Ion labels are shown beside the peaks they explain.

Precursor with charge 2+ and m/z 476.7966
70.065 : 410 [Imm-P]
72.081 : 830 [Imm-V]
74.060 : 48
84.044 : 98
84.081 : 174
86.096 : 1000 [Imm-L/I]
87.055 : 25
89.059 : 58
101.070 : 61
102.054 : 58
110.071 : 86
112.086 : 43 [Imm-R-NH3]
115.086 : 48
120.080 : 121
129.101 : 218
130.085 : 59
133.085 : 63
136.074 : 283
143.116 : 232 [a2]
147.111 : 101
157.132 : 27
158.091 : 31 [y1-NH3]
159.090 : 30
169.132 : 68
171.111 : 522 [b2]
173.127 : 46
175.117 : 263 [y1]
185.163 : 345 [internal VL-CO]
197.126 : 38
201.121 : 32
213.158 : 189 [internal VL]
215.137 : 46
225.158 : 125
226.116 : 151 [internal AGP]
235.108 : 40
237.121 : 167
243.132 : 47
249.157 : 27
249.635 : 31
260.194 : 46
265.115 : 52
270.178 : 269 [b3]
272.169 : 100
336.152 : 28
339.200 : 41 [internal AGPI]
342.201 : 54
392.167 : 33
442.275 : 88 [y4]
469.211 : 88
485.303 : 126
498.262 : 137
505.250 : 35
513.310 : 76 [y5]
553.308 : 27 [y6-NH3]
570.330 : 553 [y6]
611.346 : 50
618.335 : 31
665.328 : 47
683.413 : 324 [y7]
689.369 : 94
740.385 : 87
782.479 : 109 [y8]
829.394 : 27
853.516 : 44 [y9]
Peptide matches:
  VAVLGAGPIR - probable, 90%
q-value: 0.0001
Stretches of unproven order: G7-I9
Further peaks fit a co-eluting peptide: TYALLGC(+57.02)R [z=2] - 265.115 b2; 336.152 b3; 392.167 y3; 505.250 y4; 618.335 y5; 689.369 y6

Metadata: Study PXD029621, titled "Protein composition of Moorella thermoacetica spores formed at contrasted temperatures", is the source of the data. Taxon: Moorella thermoacetica ATCC 39073. Recorded for this sample: strain: ATCC 39073; material: spores; treatment: sporulation at 55 °C; medium: meat liver agar; extract: total spore protein extract. Peptides were produced with trypsin as the protease. The spectra come from Exactive Plus, and fragmentation was by HCD.